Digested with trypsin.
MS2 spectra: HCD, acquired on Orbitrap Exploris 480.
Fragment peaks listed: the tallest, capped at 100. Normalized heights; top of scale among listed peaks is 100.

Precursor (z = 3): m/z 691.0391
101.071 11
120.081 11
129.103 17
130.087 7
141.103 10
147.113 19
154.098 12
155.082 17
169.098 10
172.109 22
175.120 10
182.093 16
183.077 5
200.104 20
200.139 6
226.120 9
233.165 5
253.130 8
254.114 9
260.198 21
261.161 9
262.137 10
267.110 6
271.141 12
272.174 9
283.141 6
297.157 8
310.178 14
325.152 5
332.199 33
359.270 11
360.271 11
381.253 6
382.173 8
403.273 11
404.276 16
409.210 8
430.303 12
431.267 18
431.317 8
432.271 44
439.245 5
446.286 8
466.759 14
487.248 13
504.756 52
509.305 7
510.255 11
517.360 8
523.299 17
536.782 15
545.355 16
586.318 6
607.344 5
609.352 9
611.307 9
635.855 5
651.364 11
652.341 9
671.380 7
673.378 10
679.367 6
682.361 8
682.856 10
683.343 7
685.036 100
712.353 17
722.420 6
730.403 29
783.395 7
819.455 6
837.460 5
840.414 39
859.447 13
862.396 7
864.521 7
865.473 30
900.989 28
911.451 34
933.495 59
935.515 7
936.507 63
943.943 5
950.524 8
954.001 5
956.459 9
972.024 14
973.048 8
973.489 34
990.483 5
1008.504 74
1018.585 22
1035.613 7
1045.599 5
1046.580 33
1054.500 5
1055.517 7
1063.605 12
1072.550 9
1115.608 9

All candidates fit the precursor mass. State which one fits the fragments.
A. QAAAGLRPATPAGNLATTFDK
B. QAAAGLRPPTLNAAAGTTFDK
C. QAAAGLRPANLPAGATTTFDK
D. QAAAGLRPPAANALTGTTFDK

C, which is QAAAGLRPANLPAGATTTFDK.

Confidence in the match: 0.99
Fragment ions:
101.07 a1
120.08 immonium F
129.10 y1-H2O
130.09 y1-NH3
141.10 int. PA-CO
147.11 y1
169.10 int. PA
172.11 a2
182.09 b2-H2O
183.08 b2-NH3
200.10 b2
226.12 int. PAG
253.13 b3-H2O
254.11 b3-NH3
271.14 b3
283.14 int. PAN
297.16 int. PAGA
325.15 b4-NH3
382.17 b5-NH3
409.21 y3
439.25 int. RPAN
466.76 b10-H2O^2
504.76 y10^2
510.26 y4
523.30 b11-H2O^2
607.34 b13-H2O^2
611.31 y5
635.86 b14-H2O^2
651.36 b7-NH3
671.38 b15-H2O^2
685.04 precursor-H2O^3
712.35 y6
783.40 y7
819.46 b9-NH3
840.41 y8
865.47 y17^2
900.99 y18^2
911.45 y9
933.50 b10-NH3
936.51 y19^2
950.52 b10
954.00 b20-H2O^2
972.02 y20^2
1008.50 y10
1035.61 a11
1045.60 b11-H2O
1046.58 b11-NH3
1063.61 b11